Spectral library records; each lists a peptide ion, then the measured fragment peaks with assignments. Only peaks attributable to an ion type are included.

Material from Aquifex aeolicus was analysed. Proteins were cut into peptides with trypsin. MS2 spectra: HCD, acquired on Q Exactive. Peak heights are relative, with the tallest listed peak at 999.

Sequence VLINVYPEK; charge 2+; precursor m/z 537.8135
1. 185.165 / 821 <a2>
2. 186.123 / 40 <int(NV-CO)>
3. 199.107 / 35 <int(PE-CO)>
4. 199.180 / 119 <int(LI-CO)>
5. 200.139 / 16 <int(IN-CO)>
6. 213.159 / 554 <b2>
7. 214.118 / 64 <int(NV)>
8. 227.102 / 102 <int(PE)>
9. 227.176 / 35 <int(LI)>
10. 228.134 / 163 <int(IN)>
11. 258.144 / 34 <y2-H2O>
12. 261.123 / 19 <int(YP)>
13. 276.155 / 54 <y2>
14. 326.243 / 25 <b3>
15. 327.202 / 154 <int(INV)>
16. 341.217 / 38 <int(LIN)>
17. 355.198 / 69 <y3-H2O>
18. 373.208 / 999 <y3>
19. 377.183 / 46 <int(NVY)>
20. 390.164 / 27 <int(YPE)>
21. 412.292 / 17 <a4>
22. 431.737 / 12 <y7²⁺>
23. 440.286 / 45 <b4>
24. 490.266 / 29 <int(INVY)>
25. 518.264 / 35 <y4-H2O>
26. 635.340 / 135 <y5>
27. 732.353 / 65 <y6-NH3>
28. 749.382 / 526 <y6>
29. 845.440 / 34 <y7-NH3>
30. 862.465 / 638 <y7>
31. 975.549 / 126 <y8>
Assignment confidence: 99%

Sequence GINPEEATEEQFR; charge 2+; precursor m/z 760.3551
1. 171.113 / 234 <b2>
2. 175.119 / 70 <y1>
3. 199.108 / 145 <int(PE-CO)>
4. 212.103 / 100 <int(NP)>
5. 227.102 / 201 <int(PE)>
6. 228.134 / 24 <int(IN)>
7. 268.131 / 28 <b3-NH3>
8. 285.156 / 166 <b3>
9. 322.188 / 41 <y2>
10. 341.145 / 53 <int(NPE)>
11. 356.145 / 122 <int(PEE)>
12. 427.182 / 61 <int(PEEA)>
13. 450.245 / 93 <y3>
14. 470.188 / 50 <int(NPEE)>
15. 494.224 / 41 <b5-NH3>
16. 579.287 / 145 <y4>
17. 609.277 / 157 <y10-H2O²⁺>
18. 618.280 / 564 <y10²⁺>
19. 623.267 / 26 <b6-NH3>
20. 666.297 / 42 <y11-H2O²⁺>
21. 666.796 / 54 <y11-H2O²⁺+i>
22. 675.301 / 63 <y11²⁺>
23. 708.330 / 190 <y5>
24. 751.348 / 48 <precursor-H2O²⁺>
25. 751.840 / 26 <precursor-NH3²⁺>
26. 809.378 / 386 <y6>
27. 880.415 / 463 <y7>
28. 991.449 / 84 <y8-H2O>
29. 1009.457 / 510 <y8>
30. 1120.491 / 82 <y9-H2O>
31. 1138.497 / 243 <y9>
32. 1217.550 / 33 <y10-H2O>
33. 1218.532 / 29 <y10-NH3>
34. 1235.553 / 999 <y10>
35. 1332.565 / 27 <y11-NH3>
36. 1349.596 / 89 <y11>
Assignment confidence: 99%

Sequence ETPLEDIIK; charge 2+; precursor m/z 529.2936
1. 203.102 / 221 <a2>
2. 213.087 / 130 <b2-H2O>
3. 260.198 / 106 <y2>
4. 300.156 / 189 <a3>
5. 373.281 / 95 <y3>
6. 414.247 / 999 <y7²⁺>
7. 488.305 / 125 <y4>
8. 617.350 / 420 <y5>
9. 730.433 / 429 <y6>
10. 827.485 / 572 <y7>
Assignment confidence: 99%

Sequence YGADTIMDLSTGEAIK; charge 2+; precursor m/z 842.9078
1. 221.092 / 307 <b2>
2. 292.128 / 111 <b3>
3. 331.234 / 83 <y3>
4. 407.156 / 244 <b4>
5. 490.189 / 150 <b5-H2O>
6. 508.203 / 102 <b5>
7. 517.298 / 111 <y5>
8. 603.277 / 98 <b6-H2O>
9. 618.345 / 109 <y6>
10. 705.374 / 275 <y7>
11. 818.462 / 242 <y8>
12. 933.486 / 426 <y9>
13. 1064.529 / 999 <y10>
14. 1177.614 / 326 <y11>
15. 1278.659 / 170 <y12>
16. 1393.690 / 147 <y13>
Assignment confidence: 99%